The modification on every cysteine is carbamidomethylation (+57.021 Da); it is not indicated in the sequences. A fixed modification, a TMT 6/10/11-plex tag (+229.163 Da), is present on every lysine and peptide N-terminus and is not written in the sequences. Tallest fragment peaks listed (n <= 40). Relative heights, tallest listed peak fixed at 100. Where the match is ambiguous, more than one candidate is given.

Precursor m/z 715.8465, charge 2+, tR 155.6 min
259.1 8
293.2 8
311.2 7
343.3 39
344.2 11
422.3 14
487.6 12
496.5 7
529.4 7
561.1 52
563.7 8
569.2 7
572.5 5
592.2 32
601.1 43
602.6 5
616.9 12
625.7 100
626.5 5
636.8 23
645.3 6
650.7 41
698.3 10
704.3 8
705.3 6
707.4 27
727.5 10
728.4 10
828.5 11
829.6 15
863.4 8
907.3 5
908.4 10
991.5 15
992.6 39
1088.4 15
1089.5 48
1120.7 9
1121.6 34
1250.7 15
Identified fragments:
m/z 311.2: y2
m/z 704.3: y5
m/z 1088.4: y9
m/z 343.3: b1
m/z 569.2: b3
m/z 727.5: b5
m/z 828.5: b6
m/z 1120.7: b8
m/z 293.2: y2-H2O
m/z 422.3: b2-H2O or y3-H2O
m/z 991.5: b7 or y8
Peptide call: LPEGTTYEEY
Probability: 0.99
Mods: only the fixed ones; Calculated monoisotopic mass: 1429.6816 Da; Error: -2.2 ppm; Backbone bonds with an ion: 5 of 9; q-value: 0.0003; Observed mass: 1429.678 Da; Cleavage: one end was not made by the enzyme; Order taken from the database: P2-E3, G4-T5, Y7-E8, E9-Y10

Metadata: Taxon: Rattus norvegicus. Proteolysis: trypsin. Setup: Orbitrap Fusion Lumos, CID. Low-resolution MS/MS; allow 0.5 m/z on fragment masses.